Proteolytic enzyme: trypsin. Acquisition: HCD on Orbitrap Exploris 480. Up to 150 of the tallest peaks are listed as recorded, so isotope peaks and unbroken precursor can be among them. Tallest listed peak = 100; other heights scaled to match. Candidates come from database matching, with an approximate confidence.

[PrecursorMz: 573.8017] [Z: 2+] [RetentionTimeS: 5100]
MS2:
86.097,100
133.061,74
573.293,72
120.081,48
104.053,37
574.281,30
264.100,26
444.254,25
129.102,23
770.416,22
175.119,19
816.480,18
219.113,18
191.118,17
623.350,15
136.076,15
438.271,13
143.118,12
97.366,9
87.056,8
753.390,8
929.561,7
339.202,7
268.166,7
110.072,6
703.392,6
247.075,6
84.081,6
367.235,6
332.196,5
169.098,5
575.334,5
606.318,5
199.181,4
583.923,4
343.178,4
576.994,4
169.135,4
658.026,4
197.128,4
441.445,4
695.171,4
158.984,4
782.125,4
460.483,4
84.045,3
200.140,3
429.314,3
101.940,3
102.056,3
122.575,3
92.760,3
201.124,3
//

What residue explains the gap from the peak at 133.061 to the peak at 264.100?
Peak-to-peak difference 131.039; matches methionine (M), residue mass 131.040.

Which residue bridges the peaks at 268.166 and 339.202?
The difference is 71.036, which corresponds to alanine (A), residue mass 71.037.

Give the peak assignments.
{"133.06": "y1", "264.10": "y2", "169.10": "b2", "268.17": "b3", "339.20": "b4", "438.27": "b5", "623.35": "b7", "770.42": "b8", "247.08": "y2-NH3", "753.39": "b8-NH3", "169.14": "internal-PV-CO", "197.13": "internal-PV", "367.24": "internal-PVAV", "86.10": "imm(L/I)", "87.06": "imm(N)", "104.05": "imm(M)", "120.08": "imm(F)"}

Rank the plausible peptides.
APVAVANFLMN
Match probability: 99%
Runners-up: nothing close

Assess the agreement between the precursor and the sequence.
Since the calculated m/z is 573.8024, the error works out to -1.3 ppm.

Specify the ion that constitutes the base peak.
That peak, m/z 86.097, is imm(L/I): the immonium ion of leucine or isoleucine.

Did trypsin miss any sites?
The peptide contains none.

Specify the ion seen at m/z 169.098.
The m/z 169.098 peak is b2, meaning the first 2 residues (AP), charge 1+.